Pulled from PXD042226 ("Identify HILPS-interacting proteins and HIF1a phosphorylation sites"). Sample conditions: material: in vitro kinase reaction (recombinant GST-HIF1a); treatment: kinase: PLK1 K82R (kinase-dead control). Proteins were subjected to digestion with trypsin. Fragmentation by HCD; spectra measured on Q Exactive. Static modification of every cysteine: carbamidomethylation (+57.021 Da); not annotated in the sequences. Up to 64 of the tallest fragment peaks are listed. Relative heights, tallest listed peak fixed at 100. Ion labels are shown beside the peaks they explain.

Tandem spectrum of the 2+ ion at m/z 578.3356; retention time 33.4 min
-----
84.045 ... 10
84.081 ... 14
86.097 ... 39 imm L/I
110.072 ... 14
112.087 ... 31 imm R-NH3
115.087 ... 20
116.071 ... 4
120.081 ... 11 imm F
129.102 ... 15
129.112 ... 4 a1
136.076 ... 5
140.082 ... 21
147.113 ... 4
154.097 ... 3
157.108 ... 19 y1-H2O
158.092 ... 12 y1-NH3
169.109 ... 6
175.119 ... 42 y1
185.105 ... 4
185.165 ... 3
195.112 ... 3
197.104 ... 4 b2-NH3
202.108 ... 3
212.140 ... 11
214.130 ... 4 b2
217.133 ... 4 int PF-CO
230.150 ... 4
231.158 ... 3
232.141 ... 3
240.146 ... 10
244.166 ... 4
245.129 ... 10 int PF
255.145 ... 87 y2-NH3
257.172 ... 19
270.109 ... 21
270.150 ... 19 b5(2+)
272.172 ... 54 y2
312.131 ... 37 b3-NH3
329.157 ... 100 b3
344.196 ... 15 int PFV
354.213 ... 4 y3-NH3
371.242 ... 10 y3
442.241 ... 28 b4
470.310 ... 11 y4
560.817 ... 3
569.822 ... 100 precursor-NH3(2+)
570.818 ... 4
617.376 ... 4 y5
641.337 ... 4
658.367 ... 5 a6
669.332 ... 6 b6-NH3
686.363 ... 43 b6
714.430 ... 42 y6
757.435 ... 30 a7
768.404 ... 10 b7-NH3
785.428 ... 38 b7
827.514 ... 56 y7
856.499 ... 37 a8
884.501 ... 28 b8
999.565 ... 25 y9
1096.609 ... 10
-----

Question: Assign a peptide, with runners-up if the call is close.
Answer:
#1 RGDLPFVVPR 99%

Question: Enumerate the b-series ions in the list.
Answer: b2, b3, b4, b5, b6, b7 and b8.

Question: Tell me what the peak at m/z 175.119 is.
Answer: The peak at m/z 175.119 is assigned to y1, which represents the last residue (R), charge 1+.

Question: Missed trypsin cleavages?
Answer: 1, located after R1.